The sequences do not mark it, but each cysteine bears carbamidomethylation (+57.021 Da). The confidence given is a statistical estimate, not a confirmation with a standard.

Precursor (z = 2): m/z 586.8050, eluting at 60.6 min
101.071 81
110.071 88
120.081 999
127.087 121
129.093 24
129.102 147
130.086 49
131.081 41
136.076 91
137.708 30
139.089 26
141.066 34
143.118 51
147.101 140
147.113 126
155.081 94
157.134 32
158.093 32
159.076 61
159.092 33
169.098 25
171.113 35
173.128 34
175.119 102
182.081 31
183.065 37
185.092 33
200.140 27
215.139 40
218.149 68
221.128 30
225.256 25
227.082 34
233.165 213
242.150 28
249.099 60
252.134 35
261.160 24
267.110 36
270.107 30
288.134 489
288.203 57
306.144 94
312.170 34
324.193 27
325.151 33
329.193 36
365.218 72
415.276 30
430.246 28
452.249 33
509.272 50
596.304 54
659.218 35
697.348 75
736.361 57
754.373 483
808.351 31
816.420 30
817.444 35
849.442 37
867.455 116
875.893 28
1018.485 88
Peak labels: y(1) = 147.113, y(2) = 218.149, y(3) = 365.218, y(4) = 452.249, y(5) = 509.272, y(6) = 596.304, y(7) = 697.348, y(8) = 754.373, y(9) = 867.455, b(2) = 159.076, b(3) = 306.144, y(1)-H2O = 129.102, y(1)-NH3 = 130.086, y(2)-H2O = 200.140, y(8)-H2O = 736.361, y(9)-H2O = 849.442, b(2)-H2O = 141.066, b(3)-H2O = 288.134, a(2) = 131.081, int(IG-CO) = 143.118, int(IG) = 171.113, int(FI-CO) = 233.165, int(FI) = 261.160, immonium F = 120.081
Candidate sequences:
1. GTFIGTSGSFAK: 99%
Chemical formula: C53H81N13O17; Theoretical neutral mass: 1171.5873 Da; Precursor mass error: +6.9 ppm; Share of listed intensity explained: 65%; Bond coverage: 10 of 11; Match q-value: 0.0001; Protein: EML-like second beta-propeller domain-containing protein (CHLRE_06g303400v5, A0A2K3DR49); Species: Chlamydomonas reinhardtii; Order not shown by the fragments: G1-T2

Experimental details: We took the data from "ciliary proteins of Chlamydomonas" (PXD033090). In terms of species, the sample is from Chlamydomonas reinhardtii. Recorded for this sample: strain: 21gr (CC-1690, mt+); genotype: wild type; material: cilia. Digestion enzyme: trypsin. The fragmentation method was HCD, and the measurements were made on Q Exactive HF.